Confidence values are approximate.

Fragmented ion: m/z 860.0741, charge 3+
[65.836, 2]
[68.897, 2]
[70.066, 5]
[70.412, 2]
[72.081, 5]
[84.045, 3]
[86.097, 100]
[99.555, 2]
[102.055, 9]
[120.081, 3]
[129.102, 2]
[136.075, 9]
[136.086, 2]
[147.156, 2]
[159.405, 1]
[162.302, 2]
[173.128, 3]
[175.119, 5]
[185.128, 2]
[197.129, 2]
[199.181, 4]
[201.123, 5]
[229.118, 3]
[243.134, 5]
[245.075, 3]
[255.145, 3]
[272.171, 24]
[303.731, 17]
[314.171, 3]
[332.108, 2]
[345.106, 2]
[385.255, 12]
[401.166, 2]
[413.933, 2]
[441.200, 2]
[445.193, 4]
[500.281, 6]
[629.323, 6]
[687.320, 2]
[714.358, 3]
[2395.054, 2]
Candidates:
  LSDELESEIEALLDGDGYEDLPR [probable, 90%]
Mods: none; Elemental formula: C110H172N26O45; Calculated monoisotopic mass: 2577.1970 Da; Precursor error: +1.3 ppm; Matched intensity: 79%; Backbone bonds with an ion: 8 of 22; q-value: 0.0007; Protein: Phosphoglucosamine mutase (glmM, A0A3F3H258); Observed mass: 2577.200 Da
Peak identities: 86.097 (immonium L/I) | 272.171 (y2) | 385.255 (y3) | 102.055 (immonium E) | 136.075 (immonium Y) | 500.281 (y4) | 629.323 (y5) | 243.134 (internal EL) | 70.066 (immonium P) | 201.123 (b2) | 175.119 (y1) | 445.193 (b4) | 84.045 (immonium E-18) | 229.118 (internal LD) | 245.075 (internal DE) | 255.145 (y2-17) | 173.128 (a2) | 314.171 (internal IEA) | 401.166 (internal LDGD) | 687.320 (b6) | 185.128 (internal AL) | 332.108 (internal SDE) | 345.106 (internal DGDG)

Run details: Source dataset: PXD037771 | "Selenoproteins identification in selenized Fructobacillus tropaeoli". Origin (species): Fructobacillus tropaeoli. Recorded for this sample: strain: CRL 2034; material: cell-free extract; medium: MRSf; time: 24 h growth; extract: size-exclusion chromatography selenium peak fraction, trypsin digest. Protease used: trypsin. Instrument: Q Exactive HF; fragmentation: HCD.